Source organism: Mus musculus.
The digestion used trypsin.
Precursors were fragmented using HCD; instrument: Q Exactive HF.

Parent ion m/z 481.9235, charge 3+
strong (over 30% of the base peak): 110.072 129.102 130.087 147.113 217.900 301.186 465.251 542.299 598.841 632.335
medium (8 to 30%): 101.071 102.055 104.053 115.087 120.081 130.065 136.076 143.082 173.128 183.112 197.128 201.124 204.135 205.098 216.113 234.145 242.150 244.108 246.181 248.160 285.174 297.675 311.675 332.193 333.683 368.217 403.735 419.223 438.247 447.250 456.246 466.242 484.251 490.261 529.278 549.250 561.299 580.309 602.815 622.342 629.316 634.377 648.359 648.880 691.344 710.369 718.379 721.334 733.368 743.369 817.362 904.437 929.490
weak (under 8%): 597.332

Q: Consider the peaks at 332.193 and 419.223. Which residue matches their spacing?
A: The step is 87.030; serine (S) has residue mass 87.032 and matches it.

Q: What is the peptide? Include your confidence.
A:
#1 QLQNISQAAASGGAK (0.99)

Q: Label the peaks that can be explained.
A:
101.071	a1
129.102	y1-H2O
130.087	y1-NH3
147.113	y1
201.124	y2-NH3
242.150	b2
332.193	y4
419.223	y5
466.242	b4-H2O
484.251	b4
490.261	y6
561.299	y7
580.309	b5-NH3
597.332	b5
632.335	y8
743.369	y9-NH3

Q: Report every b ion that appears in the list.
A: b2, b4 and b5.

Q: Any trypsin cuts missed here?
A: None present.

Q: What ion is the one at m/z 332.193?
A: m/z 332.193 is due to y4, that is, the last 4 residues (GGAK), charge 1+.